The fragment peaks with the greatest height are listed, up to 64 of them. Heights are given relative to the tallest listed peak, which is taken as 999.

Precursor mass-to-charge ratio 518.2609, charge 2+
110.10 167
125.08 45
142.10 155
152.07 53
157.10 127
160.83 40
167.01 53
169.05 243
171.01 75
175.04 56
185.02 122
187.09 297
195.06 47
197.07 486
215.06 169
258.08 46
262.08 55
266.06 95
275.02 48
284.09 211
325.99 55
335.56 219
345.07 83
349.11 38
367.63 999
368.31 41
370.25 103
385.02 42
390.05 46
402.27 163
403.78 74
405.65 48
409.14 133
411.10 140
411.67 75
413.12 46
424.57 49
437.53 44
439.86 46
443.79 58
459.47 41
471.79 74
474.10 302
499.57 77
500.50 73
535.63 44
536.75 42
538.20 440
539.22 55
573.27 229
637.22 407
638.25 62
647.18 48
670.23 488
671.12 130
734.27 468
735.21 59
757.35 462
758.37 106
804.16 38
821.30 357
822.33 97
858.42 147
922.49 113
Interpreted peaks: y1-18 at 157.10, y1 at 175.04, a2 at 187.09, b2-18 at 197.07, b2 at 215.06, y2 at 262.08, b3-18 at 284.09, y6^2 at 367.63, y7-18^2 at 402.27, y3 at 409.14, y7^2 at 411.10, y4 at 538.20, y4 13C at 539.22, y5 at 637.22, y5 13C at 638.25, y6 at 734.27, y6 13C at 735.21, y7 at 821.30, y7 13C at 822.33, y8 at 922.49
Likeliest peptide: LTSPVEM[+15.9949]SR, probability 0.99
Precursor error: +0.6 ppm; Precursor neutral mass: 1034.507 Da

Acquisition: The sample is from Arabidopsis thaliana. Sample conditions: material: inflorescence. Proteins were cut into peptides with trypsin. The instrument in this experiment was Orbitrap Fusion; ions were fragmented by HCD. Fragment tolerance: 0.5 m/z.